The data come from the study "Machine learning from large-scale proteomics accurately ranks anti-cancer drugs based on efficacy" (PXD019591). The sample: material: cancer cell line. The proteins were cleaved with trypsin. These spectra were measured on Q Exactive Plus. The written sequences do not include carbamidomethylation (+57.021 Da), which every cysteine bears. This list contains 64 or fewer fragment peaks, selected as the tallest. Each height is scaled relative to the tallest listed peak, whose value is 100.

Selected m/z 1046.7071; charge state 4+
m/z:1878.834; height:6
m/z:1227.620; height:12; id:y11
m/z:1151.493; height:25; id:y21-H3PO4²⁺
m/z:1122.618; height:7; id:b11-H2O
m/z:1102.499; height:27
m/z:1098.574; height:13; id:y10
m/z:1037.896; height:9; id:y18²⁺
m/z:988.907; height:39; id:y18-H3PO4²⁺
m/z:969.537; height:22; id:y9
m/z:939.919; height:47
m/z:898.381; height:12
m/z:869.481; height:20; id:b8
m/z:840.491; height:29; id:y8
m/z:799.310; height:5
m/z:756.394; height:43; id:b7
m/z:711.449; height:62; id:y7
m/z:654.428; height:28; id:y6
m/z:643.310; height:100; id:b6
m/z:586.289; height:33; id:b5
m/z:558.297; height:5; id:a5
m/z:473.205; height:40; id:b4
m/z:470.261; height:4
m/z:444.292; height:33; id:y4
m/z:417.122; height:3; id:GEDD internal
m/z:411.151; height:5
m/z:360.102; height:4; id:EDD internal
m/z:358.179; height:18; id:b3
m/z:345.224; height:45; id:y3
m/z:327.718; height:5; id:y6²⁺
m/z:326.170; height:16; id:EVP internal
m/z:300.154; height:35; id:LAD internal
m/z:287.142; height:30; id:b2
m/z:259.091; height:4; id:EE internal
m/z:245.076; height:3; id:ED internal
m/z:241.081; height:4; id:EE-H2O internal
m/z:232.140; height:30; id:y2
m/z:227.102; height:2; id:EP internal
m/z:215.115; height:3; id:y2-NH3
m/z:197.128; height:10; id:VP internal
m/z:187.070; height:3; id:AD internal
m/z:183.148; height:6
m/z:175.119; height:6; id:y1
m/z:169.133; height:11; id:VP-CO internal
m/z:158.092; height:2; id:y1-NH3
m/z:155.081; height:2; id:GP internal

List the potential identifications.
(ac)-MLADLGLIGTIGEDDEVPVEPES(ph)DS(ph)GDEEEEGPIVLGR
How sure: 0.99
Other possibilities: n/a

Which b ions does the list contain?
b2, b3, b4, b5, b6, b7 and b8.

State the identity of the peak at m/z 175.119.
The ion y1 gives the peak at m/z 175.119; it corresponds to the last residue (R), charge 1+.

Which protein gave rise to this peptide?
Probable ATP-dependent RNA helicase DDX27 (DDX27, Q96GQ7), residues 1 to 38.

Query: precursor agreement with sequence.
Calculated m/z: 1046.7074; error: -0.3 ppm.